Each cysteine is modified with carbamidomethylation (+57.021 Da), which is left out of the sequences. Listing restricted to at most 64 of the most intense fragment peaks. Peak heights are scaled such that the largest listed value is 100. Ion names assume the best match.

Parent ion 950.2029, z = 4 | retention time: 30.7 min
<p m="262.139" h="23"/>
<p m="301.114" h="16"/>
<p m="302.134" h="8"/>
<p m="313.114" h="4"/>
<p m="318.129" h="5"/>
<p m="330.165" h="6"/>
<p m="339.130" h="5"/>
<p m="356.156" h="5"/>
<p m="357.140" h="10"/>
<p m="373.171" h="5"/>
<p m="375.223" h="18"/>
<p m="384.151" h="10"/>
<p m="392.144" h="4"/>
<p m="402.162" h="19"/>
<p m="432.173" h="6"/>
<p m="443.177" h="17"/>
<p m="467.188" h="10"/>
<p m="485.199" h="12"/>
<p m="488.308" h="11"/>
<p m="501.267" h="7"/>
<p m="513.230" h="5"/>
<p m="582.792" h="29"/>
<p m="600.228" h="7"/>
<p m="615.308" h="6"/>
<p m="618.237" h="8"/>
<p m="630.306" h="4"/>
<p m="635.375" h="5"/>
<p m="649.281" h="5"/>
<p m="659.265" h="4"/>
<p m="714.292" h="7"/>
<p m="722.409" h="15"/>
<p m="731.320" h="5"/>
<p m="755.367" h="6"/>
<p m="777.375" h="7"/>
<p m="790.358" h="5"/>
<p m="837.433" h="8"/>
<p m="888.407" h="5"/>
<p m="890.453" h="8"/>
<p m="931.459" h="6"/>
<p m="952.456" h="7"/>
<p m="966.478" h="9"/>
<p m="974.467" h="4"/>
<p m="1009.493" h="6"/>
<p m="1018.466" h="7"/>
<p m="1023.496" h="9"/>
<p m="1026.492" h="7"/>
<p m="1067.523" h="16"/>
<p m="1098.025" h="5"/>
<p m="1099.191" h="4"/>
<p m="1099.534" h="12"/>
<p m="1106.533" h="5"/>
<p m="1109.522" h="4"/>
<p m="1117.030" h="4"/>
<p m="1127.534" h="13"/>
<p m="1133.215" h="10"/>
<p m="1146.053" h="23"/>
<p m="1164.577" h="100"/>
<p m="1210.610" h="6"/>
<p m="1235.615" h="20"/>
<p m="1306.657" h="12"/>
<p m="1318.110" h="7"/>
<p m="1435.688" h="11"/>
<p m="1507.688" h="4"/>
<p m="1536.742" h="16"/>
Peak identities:
262.139 y2
375.223 y3
488.308 y4
635.375 y5
722.409 y6
837.433 y7
966.478 y8
1067.523 y9
1164.577 y10
582.792 y10^2+
1235.615 y11
1306.657 y12
1435.688 y13
1536.742 y14
1026.492 y20^2+
1146.053 y23^2+
1099.191 y31^3+
301.114 b3
402.162 b4
618.237 b6
731.320 b7
1507.688 b13
974.467 y19-NH3^2+
384.151 b4-H2O
485.199 b5-H2O
600.228 b6-H2O
714.292 b7-NH3
302.134 TEA internal
318.129 TTD internal
330.165 TDL internal
373.171 DEK internal
392.144 FED internal
432.173 DNTT internal
443.177 PTED internal
501.267 DEKK internal
513.230 PAASAD internal
1099.534 y31^3+ M+1
Peptide call: ADNTTDLFEDEKKPAASADGGKTEAAPTEDSFLLDK
Certainty: 0.99
PTMs: none
Formula: C162H253N41O64
Mass error: +0.6 ppm
Backbone bonds with an ion: 20 of 35
Protein's organism: Roseburia intestinalis
Precursor neutral mass: 3796.782 Da

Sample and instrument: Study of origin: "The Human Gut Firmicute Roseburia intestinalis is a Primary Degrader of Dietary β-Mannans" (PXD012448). Sample origin: Roseburia intestinalis L1-82. The protease here was trypsin. The instrument in this experiment was Q Exactive; ions were fragmented by HCD.